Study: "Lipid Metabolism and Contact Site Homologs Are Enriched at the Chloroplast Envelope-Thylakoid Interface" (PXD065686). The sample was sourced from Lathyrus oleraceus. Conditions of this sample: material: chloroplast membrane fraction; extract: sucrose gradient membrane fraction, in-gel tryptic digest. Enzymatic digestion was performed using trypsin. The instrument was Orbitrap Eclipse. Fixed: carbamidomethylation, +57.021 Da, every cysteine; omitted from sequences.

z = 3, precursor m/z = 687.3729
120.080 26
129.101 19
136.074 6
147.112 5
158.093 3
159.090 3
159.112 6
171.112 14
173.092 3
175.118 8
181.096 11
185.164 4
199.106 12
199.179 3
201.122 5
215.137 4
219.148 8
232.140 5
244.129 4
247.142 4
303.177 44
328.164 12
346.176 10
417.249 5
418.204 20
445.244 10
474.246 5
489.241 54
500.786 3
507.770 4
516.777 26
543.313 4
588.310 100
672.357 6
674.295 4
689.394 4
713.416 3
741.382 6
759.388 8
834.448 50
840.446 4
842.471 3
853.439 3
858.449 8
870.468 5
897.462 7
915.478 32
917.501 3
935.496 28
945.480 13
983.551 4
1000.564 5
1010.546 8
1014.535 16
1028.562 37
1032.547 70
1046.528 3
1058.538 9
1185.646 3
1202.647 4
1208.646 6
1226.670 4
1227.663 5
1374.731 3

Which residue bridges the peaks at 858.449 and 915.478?
The two peaks differ by 57.029; this matches glycine (G), residue mass 57.021.

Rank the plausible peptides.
{"LKETAESVGLPTFVVADAGR": "almost certain"}

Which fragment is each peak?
{"Imm-F": 120.080, "y(1)-NH3": 158.093, "internal GL": 171.112, "internal TA": 173.092, "y(1)": 175.118, "internal PT-H2O": 181.096, "internal PT": 199.106, "internal FV-CO": 219.148, "y(2)": 232.140, "internal SVG": 244.129, "internal FV": 247.142, "y(3)": 303.177, "b(6)-NH3++": 328.164, "internal PTF": 346.176, "internal FVVA": 417.249, "y(4)": 418.204, "internal PTFV": 445.244, "y(5)": 489.241, "y(10)-H2O++": 507.770, "y(10)++": 516.777, "b(5)": 543.313, "y(6)": 588.310, "b(6)": 672.357, "b(7)-H2O": 741.382, "b(7)": 759.388, "y(8)": 834.448, "b(8)-H2O": 840.446, "b(8)": 858.449, "b(17)-H2O++": 870.468, "b(9)-H2O": 897.462, "b(9)": 915.478, "y(9)": 935.496, "a(10)": 1000.564, "b(10)-H2O": 1010.546, "y(10)-H2O": 1014.535, "b(10)": 1028.562, "y(10)": 1032.547, "y(12)": 1202.647, "b(12)-H2O": 1208.646, "b(12)": 1226.670, "b(12) isotope": 1227.663}

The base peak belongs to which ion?
The peak at m/z 588.310 is assigned to y(6), which represents the last 6 residues (VADAGR), charge 1+.

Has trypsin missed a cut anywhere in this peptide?
Cleavage was missed after K2, for a total of 1.